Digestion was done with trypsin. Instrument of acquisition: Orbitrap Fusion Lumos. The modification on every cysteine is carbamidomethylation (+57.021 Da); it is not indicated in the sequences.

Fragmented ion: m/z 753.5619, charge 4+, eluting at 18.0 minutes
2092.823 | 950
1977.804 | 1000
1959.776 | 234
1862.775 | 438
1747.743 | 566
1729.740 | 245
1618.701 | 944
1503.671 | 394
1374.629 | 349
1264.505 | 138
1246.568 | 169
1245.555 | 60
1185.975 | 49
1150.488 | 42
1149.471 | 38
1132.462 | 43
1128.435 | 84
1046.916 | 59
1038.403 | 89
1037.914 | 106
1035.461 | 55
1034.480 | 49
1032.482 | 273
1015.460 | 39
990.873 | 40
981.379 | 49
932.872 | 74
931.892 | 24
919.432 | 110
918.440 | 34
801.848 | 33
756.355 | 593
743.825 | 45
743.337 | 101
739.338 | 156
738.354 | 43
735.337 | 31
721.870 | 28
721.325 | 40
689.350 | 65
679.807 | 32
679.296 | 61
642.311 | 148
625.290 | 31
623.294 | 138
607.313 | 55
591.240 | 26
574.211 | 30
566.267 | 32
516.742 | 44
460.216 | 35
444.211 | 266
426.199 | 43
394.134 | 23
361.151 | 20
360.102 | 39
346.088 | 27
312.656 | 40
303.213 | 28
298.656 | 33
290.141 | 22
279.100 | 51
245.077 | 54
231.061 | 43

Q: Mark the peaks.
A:
ion	m/z
y2 +RK	303.213
y5 +EQE	689.350
y7 +ND	918.440
y8 +N	1032.482
y8++	516.742
y9++ +V	566.267
y10++ +N	623.294
y11 +E	1374.629
y12 +E	1503.671
y13 +D	1618.701
y14 +E	1747.743
y15 +D	1862.775
y15++	931.892
y16 +D	1977.804
y17 +D	2092.823
y17++	1046.916
y18++ +Y	1128.435
b4	444.211
b6 +PT	642.311
b7 +N	756.355
b8 +Y	919.432
b8++	460.216
b10 +DD	1149.471
b11 +D	1264.505
y8-NH3	1015.460
y11-NH3++	679.296
y12-H2O++	743.337
y12-NH3++	743.825
y14-H2O	1729.740
y16-H2O	1959.776
y17-H2O++	1037.914
b4-H2O	426.199
b6-NH3	625.290
b6-H2O++	312.656
b7-H2O	738.354
b7-NH3	739.338
b10-NH3	1132.462
b17-H2O++	981.379
b18-H2O++	1038.403
int(DD)	231.061
int(DE)	245.077
int(YD)	279.100
int(DDD)	346.088
int(PTNYD)	591.240

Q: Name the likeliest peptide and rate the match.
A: KGEEPTNYDDDEDEENVNNDEQERK, firm, 99%

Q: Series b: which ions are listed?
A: b4, b6, b7, b8, b10 and b11.